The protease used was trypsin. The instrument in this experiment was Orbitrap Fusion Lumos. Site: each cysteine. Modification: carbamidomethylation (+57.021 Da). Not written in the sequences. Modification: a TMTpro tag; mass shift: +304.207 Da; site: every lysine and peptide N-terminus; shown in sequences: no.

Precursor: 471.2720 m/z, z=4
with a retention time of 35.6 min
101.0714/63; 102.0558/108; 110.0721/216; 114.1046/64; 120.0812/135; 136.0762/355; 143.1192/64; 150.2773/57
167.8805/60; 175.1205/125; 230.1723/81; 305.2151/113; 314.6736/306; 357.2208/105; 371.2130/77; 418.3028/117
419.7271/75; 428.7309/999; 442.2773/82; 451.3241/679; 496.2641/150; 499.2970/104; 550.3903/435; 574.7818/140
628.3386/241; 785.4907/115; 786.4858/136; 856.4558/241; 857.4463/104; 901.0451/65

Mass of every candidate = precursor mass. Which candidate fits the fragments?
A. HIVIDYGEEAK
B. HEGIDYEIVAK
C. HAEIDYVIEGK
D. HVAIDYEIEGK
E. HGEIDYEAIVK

E, i.e. HGEIDYEAIVK. Matched b and y ions per candidate: 2 for A, 8 for B, 2 for C, 2 for D and 10 for E.

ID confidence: almost certain
Ion assignments: immonium E = 102.0558; immonium H = 110.0721; immonium Y = 136.0762; cleaved tag = 305.2151; b3(2+) = 314.6736; b4(2+) = 371.2130; b5-H2O(2+) = 419.7271; b5(2+) = 428.7309; b1 = 442.2773; y1 = 451.3241; b2 = 499.2970; y2 = 550.3903; b7(2+) = 574.7818; b3 = 628.3386; b5 = 856.4558